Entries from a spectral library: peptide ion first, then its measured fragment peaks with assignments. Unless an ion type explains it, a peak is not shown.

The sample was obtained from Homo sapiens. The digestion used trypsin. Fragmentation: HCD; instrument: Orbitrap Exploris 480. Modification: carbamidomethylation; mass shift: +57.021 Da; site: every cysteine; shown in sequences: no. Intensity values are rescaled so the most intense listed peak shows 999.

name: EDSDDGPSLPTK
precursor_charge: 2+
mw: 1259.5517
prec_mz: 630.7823
peak_list:
  129.102: 59  # y1-H2O
  130.086: 60  # y1-NH3
  147.113: 134  # y1
  217.082: 110  # a2
  227.066: 162  # b2-H2O
  245.077: 159  # b2
  345.213: 999  # y3
  429.125: 70  # b4-H2O
  458.297: 119  # y4
  601.174: 141  # b6-H2O
  642.382: 158  # y6
  699.402: 341  # y7
  814.431: 195  # y8
  929.457: 98  # y9
  1016.493: 285  # y10
Posterior probability: 99%